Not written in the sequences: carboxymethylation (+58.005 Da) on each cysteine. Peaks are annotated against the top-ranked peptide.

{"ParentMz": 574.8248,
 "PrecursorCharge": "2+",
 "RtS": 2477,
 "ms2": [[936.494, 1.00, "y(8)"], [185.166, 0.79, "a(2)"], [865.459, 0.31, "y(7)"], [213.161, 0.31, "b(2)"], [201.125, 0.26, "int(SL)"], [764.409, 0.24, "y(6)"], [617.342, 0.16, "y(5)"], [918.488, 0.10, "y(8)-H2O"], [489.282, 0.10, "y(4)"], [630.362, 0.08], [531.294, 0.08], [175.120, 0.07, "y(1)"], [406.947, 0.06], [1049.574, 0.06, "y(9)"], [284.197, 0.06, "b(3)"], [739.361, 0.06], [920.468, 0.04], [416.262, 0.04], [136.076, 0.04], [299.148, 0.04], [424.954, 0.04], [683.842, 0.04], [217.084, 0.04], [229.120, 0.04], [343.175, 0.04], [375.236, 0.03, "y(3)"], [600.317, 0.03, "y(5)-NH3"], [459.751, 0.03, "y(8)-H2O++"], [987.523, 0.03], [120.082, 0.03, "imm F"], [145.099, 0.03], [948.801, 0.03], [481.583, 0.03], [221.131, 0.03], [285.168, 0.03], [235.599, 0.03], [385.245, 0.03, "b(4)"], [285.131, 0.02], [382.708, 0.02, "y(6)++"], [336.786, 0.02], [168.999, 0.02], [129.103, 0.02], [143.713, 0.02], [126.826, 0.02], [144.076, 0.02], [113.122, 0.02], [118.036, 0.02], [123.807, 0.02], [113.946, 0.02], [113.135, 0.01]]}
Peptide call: VIATFQNSLR (prob. 0.99)
Mods: none
Molecular formula: C51H85N15O15
Monoisotopic mass: 1147.6350 Da
Mass error: +0.1 ppm
Backbone bonds with an ion: 8 of 9
Protein: NDRG1 (MEDL_17547, A0A8S3R4N5)
Protein positions: 195-204
Protein's organism: Mytilus edulis
Precursor neutral mass: 1147.635 Da
Order not shown by the fragments: S8-L9
Likely also present: DIQSEYDNKVDQLR, 3+, precursor 574.95. Ions: 229.120 -> b(2) | 416.262 -> y(3) | 531.294 -> y(4) | 630.362 -> y(5) | 987.523 -> y(8)

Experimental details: This one is from Mytilus edulis. Gel bands reduced with DTT, alkylated with iodoacetic acid, trypsin digested; nano-LC on Acclaim PepMap C18, 3 h 2-35% acetonitrile gradient; Orbitrap Fusion, MS1 120,000 resolution, HCD MS2 at top speed. Peptides were produced with trypsin as the protease. The spectra were recorded on Orbitrap Fusion.